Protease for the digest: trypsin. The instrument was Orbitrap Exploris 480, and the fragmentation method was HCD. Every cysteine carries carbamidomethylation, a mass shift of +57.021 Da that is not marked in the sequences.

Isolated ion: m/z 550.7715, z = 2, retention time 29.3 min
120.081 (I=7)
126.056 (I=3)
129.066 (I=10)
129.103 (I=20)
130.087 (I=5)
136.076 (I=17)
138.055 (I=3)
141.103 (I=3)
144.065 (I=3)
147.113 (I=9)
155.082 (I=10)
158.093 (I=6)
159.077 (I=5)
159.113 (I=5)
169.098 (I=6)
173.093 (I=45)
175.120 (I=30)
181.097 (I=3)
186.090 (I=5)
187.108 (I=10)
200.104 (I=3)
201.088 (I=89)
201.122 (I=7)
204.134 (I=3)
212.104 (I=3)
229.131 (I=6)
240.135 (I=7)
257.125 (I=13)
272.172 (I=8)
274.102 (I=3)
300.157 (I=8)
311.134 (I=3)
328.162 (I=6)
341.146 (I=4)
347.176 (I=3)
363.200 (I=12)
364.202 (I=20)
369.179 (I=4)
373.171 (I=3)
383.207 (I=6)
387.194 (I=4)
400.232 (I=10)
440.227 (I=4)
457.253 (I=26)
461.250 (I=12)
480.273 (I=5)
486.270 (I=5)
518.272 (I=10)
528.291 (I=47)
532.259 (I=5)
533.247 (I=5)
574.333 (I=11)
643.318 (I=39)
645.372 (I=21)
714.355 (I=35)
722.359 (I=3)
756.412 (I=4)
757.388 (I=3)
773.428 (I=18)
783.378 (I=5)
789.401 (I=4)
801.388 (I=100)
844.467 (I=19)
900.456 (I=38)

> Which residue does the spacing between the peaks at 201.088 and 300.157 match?
The match is valine (V): gap 99.069, residue mass 99.068.

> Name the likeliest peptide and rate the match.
{"AEVSADAGPGAR": "firm"}

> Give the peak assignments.
internal GP	155.08
y1-NH3	158.09
internal SA	159.08
internal VS-CO	159.11
internal VS-H2O	169.10
a2	173.09
y1	175.12
internal VS	187.11
b2	201.09
internal GPG	212.10
y2-NH3	229.13
internal SAD	274.10
b3	300.16
internal DAGP	341.15
b4-H2O	369.18
internal VSAD	373.17
y4-NH3	383.21
y4	400.23
y5-NH3	440.23
y5	457.25
y6	528.29
y7	643.32
y8	714.36
y9-H2O	783.38
y9	801.39
y10	900.46
Likely interfering peptide: AGQAQAITNAR/2 at m/z 550.79, with b2 129.07, b3 257.13, b4 328.16, y4 461.25, y5 574.33, y6 645.37, y7 773.43, y8 844.47